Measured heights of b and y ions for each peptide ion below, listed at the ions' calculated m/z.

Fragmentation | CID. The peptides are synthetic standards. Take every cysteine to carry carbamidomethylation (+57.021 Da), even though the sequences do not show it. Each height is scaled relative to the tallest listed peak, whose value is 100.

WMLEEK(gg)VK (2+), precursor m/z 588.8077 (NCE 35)
> 859.488 100 (y6)
> 318.127 27 (b2)
> 746.404 27 (y5)
> 617.362 15 (y4)
> 560.254 12 (b4)
> 431.211 8 (b3)
> 990.529 8 (y7)
> 1030.503 8 (b7)
> 488.319 7 (y3)
> 246.181 3 (y2)
> 430.248 3 (y6++)
> 689.296 3 (b5)
> 931.434 3 (b6)
> 495.768 2 (y7++)
> 515.755 1 (b7++)

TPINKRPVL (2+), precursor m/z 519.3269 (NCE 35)
> 468.803 100 (y8++)
> 726.462 62 (y6)
> 420.277 41 (y7++)
> 453.780 30 (b8++)
> 484.324 25 (y4)
> 612.419 23 (y5)
> 839.546 21 (y7)
> 710.431 18 (b6)
> 328.223 11 (y3)
> 312.192 9 (b3)
> 363.735 9 (y6++)
> 199.108 7 (b2)
> 426.235 7 (b4)
> 554.330 5 (b5)

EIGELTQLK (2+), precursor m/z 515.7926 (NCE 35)
> 602.387 100 (y5)
> 489.303 68 (y4)
> 788.451 42 (y7)
> 388.255 17 (y3)
> 394.729 16 (y7++)
> 260.197 13 (y2)
> 300.155 13 (b3)
> 243.134 8 (b2)
> 731.430 4 (y6)
> 429.198 2 (b4)
> 542.282 2 (b5)
> 771.388 2 (b7)
> 884.472 2 (b8)
> 147.113 1 (y1)
> 451.271 1 (y8++)
> 643.330 1 (b6)

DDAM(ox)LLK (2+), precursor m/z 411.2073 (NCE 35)
> 591.353 100 (y5)
> 675.302 49 (b6)
> 231.061 47 (b2)
> 147.113 33 (y1)
> 260.197 21 (y2)
> 520.316 19 (y4)
> 373.281 17 (y3)
> 562.218 16 (b5)
> 449.134 9 (b4)
> 302.098 7 (b3)
> 353.694 7 (y6++)
> 296.180 2 (y5++)
> 706.380 1 (y6)

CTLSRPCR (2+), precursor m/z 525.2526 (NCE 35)
> 432.202 100 (y3)
> 618.303 41 (b5)
> 394.713 27 (y6++)
> 175.119 23 (y1)
> 445.237 22 (y7++)
> 875.386 21 (b7)
> 262.086 19 (b2)
> 462.202 19 (b4)
> 338.171 16 (y5++)
> 358.181 16 (b6++)
> 715.356 13 (b6)
> 675.336 11 (y5)
> 375.170 9 (b3)
> 788.420 9 (y6)
> 294.655 6 (y4++)
> 335.150 5 (y2)
> 588.303 5 (y4)
> 309.655 2 (b5++)
> 438.197 2 (b7++)

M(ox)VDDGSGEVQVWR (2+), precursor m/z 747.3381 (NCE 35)
> 588.325 100 (y4)
> 361.198 93 (y2)
> 1133.478 79 (b11)
> 1247.565 77 (y11)
> 873.458 76 (y7)
> 687.394 67 (y5)
> 460.267 63 (y3)
> 1017.511 59 (y9)
> 906.351 45 (b9)
> 1034.410 35 (b10)
> 1132.538 34 (y10)
> 960.490 29 (y8)
> 1319.557 29 (b12)
> 477.165 28 (b4)
> 807.283 27 (b8)
> 621.218 26 (b6)
> 362.138 23 (b3)
> 816.436 16 (y6)
> 247.111 12 (b2)
> 534.186 10 (b5)
> 678.240 10 (b7)
> 624.286 4 (y11++)
> 1346.634 2 (y12)
> 673.820 1 (y12++)

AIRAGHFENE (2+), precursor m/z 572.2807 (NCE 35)
> 498.754 100 (b9++)
> 441.733 73 (b8++)
> 606.347 65 (b6)
> 882.458 58 (b8)
> 753.415 48 (b7)
> 538.214 23 (y4)
> 262.103 22 (y2)
> 341.230 20 (b3)
> 377.211 18 (b7++)
> 803.332 18 (y7)
> 480.220 12 (y8++)
> 959.433 12 (y8)
> 391.146 10 (y3)
> 338.140 8 (y5++)
> 412.267 8 (b4)
> 469.288 8 (b5)
> 536.762 8 (y9++)
> 675.273 7 (y5)
> 732.295 5 (y6)
> 185.128 3 (b2)
> 303.677 3 (b6++)

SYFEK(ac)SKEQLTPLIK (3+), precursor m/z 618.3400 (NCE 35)
> 801.959 100 (y13++)
> 535.334 40 (y9++)
> 527.214 26 (b4)
> 728.424 26 (y12++)
> 521.248 20 (b8++)
> 684.465 19 (y6)
> 812.524 19 (y7)
> 571.381 18 (y5)
> 585.277 18 (b9++)
> 470.334 14 (y4)
> 578.850 14 (y10++)
> 663.903 14 (y11++)
> 251.103 13 (b2)
> 641.819 11 (b10++)
> 456.727 9 (b7++)
> 697.319 9 (b5)
> 941.567 9 (y8)
> 784.351 8 (b6)
> 912.446 8 (b7)
> 471.287 7 (y8++)
> 853.954 7 (b14++)
> 406.766 6 (y7++)
> 398.171 5 (b3)
> 740.870 3 (b12++)
> 797.412 3 (b13++)
> 1041.489 3 (b8)
> 235.670 2 (y4++)
> 286.194 2 (y5++)
> 349.163 2 (b5++)
> 692.343 2 (b11++)
> 883.490 2 (y14++)
> 260.197 1 (y2)